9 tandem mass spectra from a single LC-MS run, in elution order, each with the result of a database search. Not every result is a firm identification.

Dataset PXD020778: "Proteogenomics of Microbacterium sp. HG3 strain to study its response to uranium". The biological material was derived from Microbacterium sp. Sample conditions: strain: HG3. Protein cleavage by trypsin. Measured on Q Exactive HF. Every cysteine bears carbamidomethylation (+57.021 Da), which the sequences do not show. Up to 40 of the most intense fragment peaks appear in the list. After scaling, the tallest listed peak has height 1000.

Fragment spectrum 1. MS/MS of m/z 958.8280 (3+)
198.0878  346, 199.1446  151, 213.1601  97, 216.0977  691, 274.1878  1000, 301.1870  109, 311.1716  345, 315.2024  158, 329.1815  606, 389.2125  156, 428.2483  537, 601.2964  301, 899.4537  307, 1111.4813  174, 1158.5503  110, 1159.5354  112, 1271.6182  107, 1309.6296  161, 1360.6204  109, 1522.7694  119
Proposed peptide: NTIVIMTSNIGAHHLLGSDGGAIPDDVR via the M+1 peak
Match confidence: 85%
Next best: -
Monoisotopic mass: 2872.4501 Da
Share of listed intensity explained: 83%
Cleavages seen: 9 of 27
Observed mass: 2873.462 Da (M+1 peak)
Annotation:
274.1878  y2
216.0977  b2
329.1815  b3
428.2483  b4
198.0878  b2-H2O
311.1716  b3-H2O
899.4537  y9
601.2964  y5
389.2125  y3
1158.5503  y12
301.1870  a3
1271.6182  y13
213.1601  internal-IV

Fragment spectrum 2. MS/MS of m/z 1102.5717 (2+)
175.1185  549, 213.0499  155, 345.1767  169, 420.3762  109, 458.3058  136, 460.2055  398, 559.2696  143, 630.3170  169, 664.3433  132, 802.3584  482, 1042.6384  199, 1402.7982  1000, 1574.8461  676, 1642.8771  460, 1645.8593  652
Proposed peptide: KTDDVAGDGTTTATVLAQ(+0.98)ALVR
Match confidence: 85%
Next best: -
Monoisotopic mass: 2203.1332 Da
Share of listed intensity explained: 84%
Cleavages seen: 8 of 21
Observed mass: 2203.129 Da
Annotation:
1402.7982  y14
1574.8461  y16
1645.8593  y17
175.1185  y1
802.3584  b8
460.2055  b4
1042.6384  y10
345.1767  b3
630.3170  b6
559.2696  b5
458.3058  y4

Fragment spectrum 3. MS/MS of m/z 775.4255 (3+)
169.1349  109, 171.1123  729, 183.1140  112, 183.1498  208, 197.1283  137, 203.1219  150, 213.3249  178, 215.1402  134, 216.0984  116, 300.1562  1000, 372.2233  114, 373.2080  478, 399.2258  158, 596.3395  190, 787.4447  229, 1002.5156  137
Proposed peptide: VAEVPLGGTAVGTGINTPLGFPQ(+0.98)K
Match confidence: 85%
Next best: -
Monoisotopic mass: 2323.2424 Da
Share of listed intensity explained: 74%
Cleavages seen: 6 of 23
Observed mass: 2323.255 Da
Annotation:
300.1562  b3
171.1123  b2
373.2080  y3
787.4447  y7
399.2258  b4
1002.5156  y9
197.1283  internal-VP
216.0984  internal-NT
169.1349  internal-VP-CO

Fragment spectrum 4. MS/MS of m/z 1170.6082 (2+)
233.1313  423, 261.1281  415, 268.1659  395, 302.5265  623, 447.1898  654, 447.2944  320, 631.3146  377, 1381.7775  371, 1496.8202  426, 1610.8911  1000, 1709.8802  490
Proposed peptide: M(+15.99)LADLAVN(+0.98)DAATFTTLVETAKK
Match confidence: 40%
Next best: M(+15.99)LADLAVNDAATFTTLVETAKK via the M+1 peak - 20%
The extra dalton could be deamidation or an isotope peak.
Observed mass: 2339.202 Da
Annotation for the leading candidate:
447.1898  b4
233.1313  a2
261.1281  b2
268.1659  b3-CH4SO
631.3146  b6
447.2944  y4

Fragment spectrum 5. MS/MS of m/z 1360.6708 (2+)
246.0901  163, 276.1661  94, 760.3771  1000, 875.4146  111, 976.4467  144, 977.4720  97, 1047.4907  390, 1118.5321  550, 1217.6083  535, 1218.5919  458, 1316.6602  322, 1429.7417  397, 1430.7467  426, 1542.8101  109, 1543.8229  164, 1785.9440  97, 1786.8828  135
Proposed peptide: NMITGAAQM(+15.99)DGAILVVAATDGPMAQTR via the M+1 peak
Match confidence: 85%
Next best: -
Monoisotopic mass: 2718.3139 Da
Share of listed intensity explained: 87%
Cleavages seen: 12 of 26
Observed mass: 2719.327 Da (M+1 peak)
Annotation:
760.3771  y7
1118.5321  y11
1217.6083  y12
1430.7467  y14+i
1429.7417  y14
1047.4907  y10
1316.6602  y13
1543.8229  y15+i
246.0901  b2
976.4467  y9
875.4146  y8
1542.8101  y15
1785.9440  y18
276.1661  y2

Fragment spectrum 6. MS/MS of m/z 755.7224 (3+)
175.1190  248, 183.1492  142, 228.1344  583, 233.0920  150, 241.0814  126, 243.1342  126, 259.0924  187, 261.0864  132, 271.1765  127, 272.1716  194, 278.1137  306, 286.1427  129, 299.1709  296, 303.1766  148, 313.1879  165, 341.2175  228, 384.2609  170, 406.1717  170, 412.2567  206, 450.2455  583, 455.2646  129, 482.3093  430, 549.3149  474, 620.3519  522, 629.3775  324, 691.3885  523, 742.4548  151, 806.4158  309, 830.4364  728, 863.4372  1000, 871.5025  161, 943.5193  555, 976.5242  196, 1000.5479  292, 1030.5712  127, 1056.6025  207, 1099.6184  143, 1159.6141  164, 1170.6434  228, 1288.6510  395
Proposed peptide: YNQLLRIEEELGDAAVFAGR via the M+1 peak
Match confidence: 90%
Next best: -
Monoisotopic mass: 2263.1597 Da
Share of listed intensity explained: 50%
Cleavages seen: 13 of 19
Observed mass: 2264.145 Da (M+1 peak)
Annotation:
863.4372  y9
450.2455  y4
691.3885  y7
620.3519  y6
549.3149  y5
1288.6510  b10
806.4158  y8
278.1137  b2
175.1190  y1
976.5242  y10
259.0924  internal-EE
406.1717  b3
1159.6141  b9
303.1766  y3
261.0864  b2-NH3
1030.5712  b8
241.0814  internal-EE-H2O
243.1342  internal-IE

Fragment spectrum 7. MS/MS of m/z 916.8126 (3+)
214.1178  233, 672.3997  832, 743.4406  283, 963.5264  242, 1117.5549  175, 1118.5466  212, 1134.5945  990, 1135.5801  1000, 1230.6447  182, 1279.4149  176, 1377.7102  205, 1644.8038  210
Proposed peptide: VNEPLAVADDDVFLLGNGYAPTVTVR via the M+3 peak
Match confidence: 50%
Next best: VNEPLAVADDDVFLLGN(+0.98)GYAPTVTVR via the M+2 peak - 10%
The extra dalton could be deamidation or an isotope peak.
Observed mass: 2747.416 Da (M+3 peak)
Annotation for the leading candidate:
1134.5945  y11
672.3997  y6
743.4406  y7
963.5264  y9
214.1178  b2
1230.6447  y12-NH3
1117.5549  y11-NH3

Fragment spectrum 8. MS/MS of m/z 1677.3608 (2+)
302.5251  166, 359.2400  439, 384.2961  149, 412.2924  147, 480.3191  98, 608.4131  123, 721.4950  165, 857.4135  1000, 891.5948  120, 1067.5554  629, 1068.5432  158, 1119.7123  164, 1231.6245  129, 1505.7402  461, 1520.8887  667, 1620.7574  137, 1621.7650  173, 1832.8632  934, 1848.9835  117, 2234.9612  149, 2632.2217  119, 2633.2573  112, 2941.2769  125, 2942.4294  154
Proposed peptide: KLGIPVIGILDTNADPDDFQYPIPGNDDAIR via the M+1 peak
Match confidence: 90%
Next best: -
Monoisotopic mass: 3351.6987 Da
Share of listed intensity explained: 83%
Cleavages seen: 11 of 30
Observed mass: 3352.707 Da (M+1 peak)
Annotation:
857.4135  y8
1832.8632  y16
1520.8887  b15
1067.5554  y10
1505.7402  y13
359.2400  y3
1621.7650  y14+i
721.4950  b7
1119.7123  b11
384.2961  a4
412.2924  b4
1620.7574  y14
608.4131  b6
891.5948  b9
2632.2217  y24
480.3191  internal-PVIGI

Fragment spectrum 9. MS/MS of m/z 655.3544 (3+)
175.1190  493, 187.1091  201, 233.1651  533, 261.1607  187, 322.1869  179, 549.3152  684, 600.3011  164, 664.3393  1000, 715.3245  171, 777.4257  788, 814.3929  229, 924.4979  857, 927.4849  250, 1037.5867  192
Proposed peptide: DVQKQ(+0.98)DVLLFIDNIFR
Match confidence: 55%
Next best: DVQ(+0.98)KQDVLLFIDNIFR - 40%
The peaks do not settle the modification site.
Observed mass: 1963.041 Da
Annotation for the leading candidate:
664.3393  y5
924.4979  y7
777.4257  y6
549.3152  y4
233.1651  internal-LF-CO
175.1190  y1
927.4849  b8
814.3929  b7
187.1091  a2
1037.5867  y8
261.1607  internal-LF
322.1869  y2
715.3245  b6
600.3011  b5